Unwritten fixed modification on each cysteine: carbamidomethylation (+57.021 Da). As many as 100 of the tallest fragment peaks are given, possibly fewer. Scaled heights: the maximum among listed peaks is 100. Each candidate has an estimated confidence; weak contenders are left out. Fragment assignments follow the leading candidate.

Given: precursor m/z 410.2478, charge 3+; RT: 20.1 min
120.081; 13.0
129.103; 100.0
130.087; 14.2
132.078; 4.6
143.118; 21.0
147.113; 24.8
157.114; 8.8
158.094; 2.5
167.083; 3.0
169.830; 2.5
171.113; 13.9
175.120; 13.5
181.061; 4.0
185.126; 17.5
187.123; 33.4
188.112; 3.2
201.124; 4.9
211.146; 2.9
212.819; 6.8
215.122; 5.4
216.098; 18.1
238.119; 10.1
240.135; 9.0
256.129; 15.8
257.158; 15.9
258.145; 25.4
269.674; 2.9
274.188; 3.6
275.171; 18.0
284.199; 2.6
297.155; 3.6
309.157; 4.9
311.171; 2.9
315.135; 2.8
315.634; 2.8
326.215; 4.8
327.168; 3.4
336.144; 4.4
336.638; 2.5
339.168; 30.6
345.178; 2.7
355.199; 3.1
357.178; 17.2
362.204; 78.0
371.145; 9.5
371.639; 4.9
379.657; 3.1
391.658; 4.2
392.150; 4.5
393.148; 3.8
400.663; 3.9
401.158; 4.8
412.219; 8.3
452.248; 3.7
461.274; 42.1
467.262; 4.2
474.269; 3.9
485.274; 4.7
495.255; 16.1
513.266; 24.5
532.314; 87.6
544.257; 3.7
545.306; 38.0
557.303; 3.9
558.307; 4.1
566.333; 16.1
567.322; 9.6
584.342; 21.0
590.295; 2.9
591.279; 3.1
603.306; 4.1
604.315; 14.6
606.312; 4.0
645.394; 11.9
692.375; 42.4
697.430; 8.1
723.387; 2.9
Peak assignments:
  147.11 y1
  275.17 y2
  362.20 y3
  461.27 y4
  532.31 y5
  645.39 y6
  584.34 b6
  697.43 b7
  129.10 y1-H2O
  130.09 y1-NH3
  258.15 y2-NH3
  345.18 y3-NH3
  211.15 b2-NH3
  566.33 b6-H2O
  567.32 b6-NH3
  238.12 int PSA-H2O
  256.13 int PSA
  284.20 int IAV
  357.18 int PSAT
Top hit: VKPSATIAVSQK - 0.99
Mods: none | Monoisotopic mass: 1227.7187 Da | Mass error: +2.3 ppm | Bonds covered: 6 of 11 | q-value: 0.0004 | Protein's organism: Brucella abortus

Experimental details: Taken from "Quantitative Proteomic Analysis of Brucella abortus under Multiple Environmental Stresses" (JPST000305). Material from Brucella abortus was analysed. Sample details: strain: 104-M; material: cells. Protease for the digest: trypsin. Spectrometer: Q Exactive.